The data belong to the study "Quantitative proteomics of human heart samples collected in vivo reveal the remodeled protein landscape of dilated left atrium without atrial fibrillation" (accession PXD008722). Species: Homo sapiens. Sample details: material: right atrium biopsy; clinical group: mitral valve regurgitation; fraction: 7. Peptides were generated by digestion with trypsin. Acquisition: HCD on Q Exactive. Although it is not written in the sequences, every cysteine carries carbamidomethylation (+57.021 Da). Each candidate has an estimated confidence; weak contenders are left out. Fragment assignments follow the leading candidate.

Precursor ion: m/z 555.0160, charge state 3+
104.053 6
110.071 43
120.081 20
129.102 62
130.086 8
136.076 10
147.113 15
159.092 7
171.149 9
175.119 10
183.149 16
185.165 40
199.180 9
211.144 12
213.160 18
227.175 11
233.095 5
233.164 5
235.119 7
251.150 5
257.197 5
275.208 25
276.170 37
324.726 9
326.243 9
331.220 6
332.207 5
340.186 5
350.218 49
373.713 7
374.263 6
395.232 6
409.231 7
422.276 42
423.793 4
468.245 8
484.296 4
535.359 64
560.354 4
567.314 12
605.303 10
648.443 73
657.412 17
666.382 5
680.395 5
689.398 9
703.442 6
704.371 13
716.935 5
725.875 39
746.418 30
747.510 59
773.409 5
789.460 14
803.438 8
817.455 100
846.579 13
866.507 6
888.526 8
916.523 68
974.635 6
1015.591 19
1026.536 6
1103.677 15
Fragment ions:
Imm-H 110.07
Imm-F 120.08
y1-H2O 129.10
y1-NH3 130.09
y1 147.11
internal-PL-CO 183.15
a2 185.17
internal-II-CO 199.18
internal-PL 211.14
b2 213.16
internal-II 227.18
internal-HP 235.12
internal-LH 251.15
y2-H2O 257.20
y2 275.21
internal-FK 276.17
y5^2 324.73
internal-VII 326.24
b3-H2O 332.21
internal-PLE 340.19
b3 350.22
b7^2 373.71
y6^2 374.26
b8^2 409.23
y3 422.28
y7^2 423.79
internal-PLEGA 468.25
y13^3 484.30
y4 535.36
b5 560.35
internal-PLEGAV 567.31
y5 648.44
y12^2 657.41
b6 689.40
y13-H2O^2 716.94
b7 746.42
y6 747.51
a8 789.46
b8 817.46
y7 846.58
a9 888.53
b9 916.52
y9 974.64
b10 1015.59
y10 1103.68
ID: VLHPLEGAVVIIFKK, very high
Mods: none
Theoretical neutral mass: 1662.0232 Da
Precursor mass error: +1.8 ppm
Matched intensity: 86%
Bonds covered: 12 of 14
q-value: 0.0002
Taxon: Homo sapiens
Residues the ladder does not order: V1-L2, P4-L5